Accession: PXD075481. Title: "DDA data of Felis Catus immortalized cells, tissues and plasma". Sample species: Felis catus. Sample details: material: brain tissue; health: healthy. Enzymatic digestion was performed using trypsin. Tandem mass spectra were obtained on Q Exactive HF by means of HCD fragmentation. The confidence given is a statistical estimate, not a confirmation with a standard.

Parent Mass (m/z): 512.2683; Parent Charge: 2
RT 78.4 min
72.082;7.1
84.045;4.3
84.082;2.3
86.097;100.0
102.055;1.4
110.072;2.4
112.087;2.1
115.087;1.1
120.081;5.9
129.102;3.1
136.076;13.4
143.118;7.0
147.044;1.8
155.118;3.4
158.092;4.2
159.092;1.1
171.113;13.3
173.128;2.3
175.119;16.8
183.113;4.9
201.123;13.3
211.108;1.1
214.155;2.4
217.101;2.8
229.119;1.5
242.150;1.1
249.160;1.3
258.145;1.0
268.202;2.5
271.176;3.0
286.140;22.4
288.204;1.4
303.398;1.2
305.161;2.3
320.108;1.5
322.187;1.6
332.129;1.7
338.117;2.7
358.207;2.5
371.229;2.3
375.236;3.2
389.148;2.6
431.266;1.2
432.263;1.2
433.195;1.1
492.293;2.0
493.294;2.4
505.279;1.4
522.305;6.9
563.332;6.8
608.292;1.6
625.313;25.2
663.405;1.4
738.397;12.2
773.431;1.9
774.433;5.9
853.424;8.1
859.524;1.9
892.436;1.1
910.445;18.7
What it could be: {"LGDICFSLR": "99%"}
Molecular formula: C45H74N12O13S
Calculated mass: 1022.5219 Da
Explained intensity: 78%
Cleavages seen: 8 of 8
Precursor neutral mass: 1022.522 Da
Assignments:
immonium L/I: 86.097
immonium R-NH3: 112.087
immonium F: 120.081
a2: 143.118
y1-NH3: 158.092
b2: 171.113
internal SL-CO: 173.128
y1: 175.119
internal SL-H2O: 183.113
internal SL: 201.123
internal IC: 217.101
internal DI: 229.119
a3: 258.145
y2-NH3: 271.176
b3: 286.140
y2: 288.204
internal CFS-H2O: 320.108
internal DIC: 332.129
internal CFS: 338.117
y3-NH3: 358.207
y3: 375.236
internal GDIC: 389.148
y4-NH3: 505.279
y4: 522.305
y5-NH3: 608.292
y5: 625.313
y6: 738.397
y7: 853.424
y8-H2O: 892.436
y8: 910.445